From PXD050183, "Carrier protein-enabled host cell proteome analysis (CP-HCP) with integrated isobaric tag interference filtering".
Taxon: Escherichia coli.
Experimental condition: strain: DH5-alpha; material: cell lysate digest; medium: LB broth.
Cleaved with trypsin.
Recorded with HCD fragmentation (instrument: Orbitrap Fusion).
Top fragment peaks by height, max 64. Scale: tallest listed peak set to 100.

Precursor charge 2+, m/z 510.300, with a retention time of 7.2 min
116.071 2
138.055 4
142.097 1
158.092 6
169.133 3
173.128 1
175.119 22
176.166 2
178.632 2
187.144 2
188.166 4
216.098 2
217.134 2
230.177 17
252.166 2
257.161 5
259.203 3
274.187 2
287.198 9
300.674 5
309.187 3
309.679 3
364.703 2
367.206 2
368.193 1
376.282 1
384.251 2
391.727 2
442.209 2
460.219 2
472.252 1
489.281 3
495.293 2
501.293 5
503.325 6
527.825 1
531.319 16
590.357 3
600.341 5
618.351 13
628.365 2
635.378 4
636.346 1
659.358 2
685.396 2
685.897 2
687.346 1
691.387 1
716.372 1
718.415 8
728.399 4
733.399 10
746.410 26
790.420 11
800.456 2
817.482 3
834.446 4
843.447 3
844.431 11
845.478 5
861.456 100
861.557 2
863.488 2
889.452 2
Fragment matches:
175.119	y1 +R
274.187	y2 +V
489.281	y4 +SQ
636.346	y5 +F
733.399	y6 +P
367.206	y6++
287.198	b1 +(+229.16)-G
384.251	b2 +P
531.319	b3 +F
618.351	b4 +S
746.410	b5 +Q
845.478	b6 +V
158.092	y1-NH3
257.161	y2-NH3
472.252	y4-NH3
309.679	y5-H2O++
716.372	y6-NH3
600.341	b4-H2O
728.399	b5-H2O
259.203	a1
503.325	a3
590.357	a4
718.415	a5
817.482	a6
501.293	parent-H2O++
460.219	internal-PFSQ
Possible sequences:
1) (+229.16)-GPFSQVR [very high]
Calculated monoisotopic mass: 1018.5763 Da
Bond coverage: 6 of 6
Protein: KHG/KDPG aldolase (eda, P0A957)
Species: Escherichia coli
Specificity: one end was not made by the enzyme
Stretches of unproven order: none